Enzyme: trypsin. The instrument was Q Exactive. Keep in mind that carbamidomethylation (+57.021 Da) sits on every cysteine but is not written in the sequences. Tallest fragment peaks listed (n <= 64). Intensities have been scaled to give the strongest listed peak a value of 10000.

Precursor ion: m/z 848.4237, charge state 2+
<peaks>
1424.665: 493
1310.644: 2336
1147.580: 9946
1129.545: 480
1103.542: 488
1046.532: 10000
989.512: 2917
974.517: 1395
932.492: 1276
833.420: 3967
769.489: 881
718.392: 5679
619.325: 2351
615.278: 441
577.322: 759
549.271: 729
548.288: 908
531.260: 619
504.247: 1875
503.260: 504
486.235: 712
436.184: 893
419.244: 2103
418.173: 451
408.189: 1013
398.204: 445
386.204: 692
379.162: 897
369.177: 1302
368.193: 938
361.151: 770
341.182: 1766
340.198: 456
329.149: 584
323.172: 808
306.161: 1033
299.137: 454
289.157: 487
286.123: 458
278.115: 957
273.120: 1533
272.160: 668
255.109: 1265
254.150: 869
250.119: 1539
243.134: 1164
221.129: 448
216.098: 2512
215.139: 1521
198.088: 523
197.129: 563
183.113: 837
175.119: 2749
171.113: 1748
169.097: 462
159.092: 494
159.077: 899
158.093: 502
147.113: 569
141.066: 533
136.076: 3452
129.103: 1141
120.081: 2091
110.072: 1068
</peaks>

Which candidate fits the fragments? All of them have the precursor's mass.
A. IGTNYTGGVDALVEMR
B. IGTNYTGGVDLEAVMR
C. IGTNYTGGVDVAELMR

It is C, IGTNYTGGVDVAELMR. Totals of matched b and y ions: 14 for A, 14 for B and 16 for C.

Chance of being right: 99%
Explained peaks:
immonium Y 136.076
internal-GT-H2O 141.066
y1-NH3 158.093
internal-GT 159.077
b2 171.113
y1 175.119
internal-TN-H2O 198.088
internal-EL-CO 215.139
internal-TN 216.098
internal-EL 243.134
internal-NY-CO 250.119
b3-H2O 254.150
internal-GTN-H2O 255.109
b3 272.160
internal-GTN 273.120
internal-NY 278.115
y2 306.161
internal-GGVD 329.149
internal-TNY-H2O 361.151
b4-H2O 368.193
b4-NH3 369.177
internal-TNY 379.162
b4 386.204
y3 419.244
internal-GTNY 436.184
b5-H2O 531.260
y4 548.288
b5 549.271
y5 619.325
y6 718.392
y7 833.420
y8 932.492
y9 989.512
y10 1046.532
y11 1147.580
y12 1310.644